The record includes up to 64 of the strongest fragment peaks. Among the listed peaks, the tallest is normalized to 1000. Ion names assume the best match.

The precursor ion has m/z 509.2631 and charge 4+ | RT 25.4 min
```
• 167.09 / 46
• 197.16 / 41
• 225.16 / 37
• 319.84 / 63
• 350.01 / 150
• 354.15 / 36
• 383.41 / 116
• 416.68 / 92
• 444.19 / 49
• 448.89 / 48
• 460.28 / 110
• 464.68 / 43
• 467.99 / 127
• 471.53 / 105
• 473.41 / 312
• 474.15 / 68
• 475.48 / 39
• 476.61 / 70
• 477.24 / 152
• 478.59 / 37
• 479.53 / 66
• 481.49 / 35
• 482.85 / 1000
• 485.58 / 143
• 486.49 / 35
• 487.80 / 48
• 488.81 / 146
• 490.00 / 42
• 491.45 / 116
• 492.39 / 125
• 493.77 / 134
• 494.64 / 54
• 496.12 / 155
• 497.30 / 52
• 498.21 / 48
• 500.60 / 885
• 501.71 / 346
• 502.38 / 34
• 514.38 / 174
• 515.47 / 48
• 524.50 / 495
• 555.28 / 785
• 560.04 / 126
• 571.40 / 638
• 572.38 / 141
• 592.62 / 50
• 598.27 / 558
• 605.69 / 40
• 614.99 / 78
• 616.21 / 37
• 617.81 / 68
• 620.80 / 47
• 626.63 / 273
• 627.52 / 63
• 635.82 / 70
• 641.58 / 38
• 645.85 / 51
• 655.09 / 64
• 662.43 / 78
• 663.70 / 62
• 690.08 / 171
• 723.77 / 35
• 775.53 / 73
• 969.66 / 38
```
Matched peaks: b2-H2O (225.16) | y9+++ (350.01) | b3-H2O (354.15) | y6++ (383.41) | y12+++ (460.28) | b8-H2O++ (485.58) | b12+++ (488.81) | b4 (500.60) | b4 iso1 (501.71) | y4 (514.38) | y4 iso1 (515.47) | y9++ (524.50) | y14+++ (555.28) | y10++ (560.04) | y5 (571.40) | y5 iso1 (572.38) | y15+++ (598.27) | b11-H2O++ (626.63) | y11++ (641.58) | y12++ (690.08)
Interpretation: ELEKRPYAPGQH(+57.02)GPNQR
Match confidence: 70%
Lower-ranked matches: none
Precursor neutral mass: 2033.023 Da

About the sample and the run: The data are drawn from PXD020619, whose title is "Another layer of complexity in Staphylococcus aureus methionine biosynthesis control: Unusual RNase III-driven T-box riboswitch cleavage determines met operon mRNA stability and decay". Origin (species): Staphylococcus aureus subsp. aureus str. Newman. Proteins were proteolysed with trypsin. The peptide ions were fragmented by CID. The fragment scans are low resolution (about ±0.5 m/z).